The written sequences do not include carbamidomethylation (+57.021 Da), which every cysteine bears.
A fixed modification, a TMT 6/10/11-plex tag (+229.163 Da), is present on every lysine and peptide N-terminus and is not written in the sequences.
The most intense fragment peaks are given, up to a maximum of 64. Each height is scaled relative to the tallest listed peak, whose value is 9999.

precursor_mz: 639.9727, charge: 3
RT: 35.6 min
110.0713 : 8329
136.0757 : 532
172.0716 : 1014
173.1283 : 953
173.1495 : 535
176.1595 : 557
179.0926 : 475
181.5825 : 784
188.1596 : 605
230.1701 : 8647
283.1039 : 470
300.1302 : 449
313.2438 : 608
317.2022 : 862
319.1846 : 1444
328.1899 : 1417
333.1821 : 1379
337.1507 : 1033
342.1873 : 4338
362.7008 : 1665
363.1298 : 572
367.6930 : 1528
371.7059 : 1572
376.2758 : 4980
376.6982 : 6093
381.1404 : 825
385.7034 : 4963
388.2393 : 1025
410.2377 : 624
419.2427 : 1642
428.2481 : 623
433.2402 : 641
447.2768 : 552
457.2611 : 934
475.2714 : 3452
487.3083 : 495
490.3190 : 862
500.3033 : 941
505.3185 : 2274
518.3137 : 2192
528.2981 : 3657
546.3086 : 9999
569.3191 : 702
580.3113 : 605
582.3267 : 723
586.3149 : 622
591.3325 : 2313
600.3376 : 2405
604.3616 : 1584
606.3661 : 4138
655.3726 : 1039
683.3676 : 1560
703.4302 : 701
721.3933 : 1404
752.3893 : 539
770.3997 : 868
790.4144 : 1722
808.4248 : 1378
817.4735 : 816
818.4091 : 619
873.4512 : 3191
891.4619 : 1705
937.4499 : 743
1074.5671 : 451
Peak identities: y1 +K 376.2758, y2 +E 505.3185, y3 +T 606.3661, y4 +D 721.3933, y5 +S 808.4248, b1 +S 317.2022, b2 +A 388.2393, b3 +S 475.2714, b4 +A 546.3086, b5 +H 683.3676, b5++ 342.1873, y2-H2O 487.3083, y5-H2O 790.4144, y6-CH4SO 891.4619, y6-H2O 937.4499, b3-H2O 457.2611, b4-H2O 528.2981, b5-H2O++ 333.1821, b6-H3PO4 752.3893, b6-H3PO4++ 376.6982, b7-H3PO4++ 433.2402, a3 447.2768, a4 518.3137, a5 655.3726, imm(H) 110.0713, cleaved tag 230.1701
Ranking:
  SASAHS[Phospho]IM[Oxidation]SDTEK (85%)
  SASAHSIM[Oxidation]S[Phospho]DTEK (10%)
Too few site-determining ions to place the modification firmly.
PTMs: phosphorylation on S6 and oxidation on M8
Calculated mass: 1916.8957 Da
Cleavages seen: 10 of 12
Species: Plasmodium falciparum
Observed mass: 1916.896 Da
Stretches of unproven order: S6-M8

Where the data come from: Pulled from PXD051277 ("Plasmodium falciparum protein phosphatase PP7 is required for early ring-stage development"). The sample under study is from Plasmodium falciparum 3D7. Saponin-lysed schizont pellets, urea lysis, LysC/trypsin digestion, TMT10plex labelling and pooling, SMOAC (TiO2 then Fe-NTA) phosphopeptide enrichment, basic reversed-phase fractionation; Orbitrap Eclipse with HCD MS2 or SPS-MS3 acquisition. The protease here was trypsin. Fragment spectra were generated by HCD and measured on Orbitrap Eclipse.